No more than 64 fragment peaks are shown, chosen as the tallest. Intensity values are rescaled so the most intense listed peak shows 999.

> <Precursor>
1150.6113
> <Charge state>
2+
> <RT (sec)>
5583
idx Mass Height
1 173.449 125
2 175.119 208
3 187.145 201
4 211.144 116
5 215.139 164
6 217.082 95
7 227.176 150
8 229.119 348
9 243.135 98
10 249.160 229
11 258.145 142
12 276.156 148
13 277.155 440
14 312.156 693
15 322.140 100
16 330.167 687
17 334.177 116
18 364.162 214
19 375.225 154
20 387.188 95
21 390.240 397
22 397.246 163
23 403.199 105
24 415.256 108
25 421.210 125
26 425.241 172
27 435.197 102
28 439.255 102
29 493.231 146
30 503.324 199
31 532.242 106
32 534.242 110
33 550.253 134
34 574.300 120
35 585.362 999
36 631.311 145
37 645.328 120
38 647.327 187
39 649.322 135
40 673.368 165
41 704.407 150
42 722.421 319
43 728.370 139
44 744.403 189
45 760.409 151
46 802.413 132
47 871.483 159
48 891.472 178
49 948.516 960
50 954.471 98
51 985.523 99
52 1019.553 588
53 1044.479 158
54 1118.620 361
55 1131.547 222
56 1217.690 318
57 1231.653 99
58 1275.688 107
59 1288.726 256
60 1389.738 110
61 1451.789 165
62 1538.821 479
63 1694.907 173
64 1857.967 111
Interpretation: IDTIYGVSYAVVAPEHPIVEK (prob. 99%)
Mods: none
Elemental formula: C107H166N24O32
Calculated monoisotopic mass: 2299.2100 Da
Protein match: Leucine--tRNA ligase (leuS, Q8RIQ3)
Location: 252-272
Protein's organism: Fusobacterium nucleatum
Ions assigned: 187.145 -> int TI-CO; 211.144 -> int PI; 215.139 -> int TI; 217.082 -> int DT; 229.119 -> b2; 249.160 -> int IY-CO; 258.145 -> y2-H2O; 276.156 -> y2; 277.155 -> int IY; 312.156 -> b3-H2O; 322.140 -> int SYA; 330.167 -> b3; 334.177 -> int IYG; 364.162 -> int PEH; 375.225 -> y3; 421.210 -> int VSYA; 425.241 -> b4-H2O; 435.197 -> int APEH; 439.255 -> int PIVE; 493.231 -> int DTIY; 574.300 -> int PEHPI; 585.362 -> y5; 645.328 -> b6-H2O; 673.368 -> int PEHPIV; 704.407 -> y6-H2O; 722.421 -> y6; 948.516 -> y8; 1019.553 -> y9; 1118.620 -> y10; 1217.690 -> y11; 1288.726 -> y12; 1451.789 -> y13; 1538.821 -> y14; 1694.907 -> y16; 1857.967 -> y17

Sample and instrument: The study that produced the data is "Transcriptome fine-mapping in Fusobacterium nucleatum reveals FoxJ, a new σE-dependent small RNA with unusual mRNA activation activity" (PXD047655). The sample was obtained from Fusobacterium nucleatum subsp. nucleatum ATCC 23726. Sample details: strain: ATCC 23726; material: cells; genome: NZ_CP028109.1. Protease: trypsin. Spectra were recorded on Orbitrap Fusion using HCD fragmentation.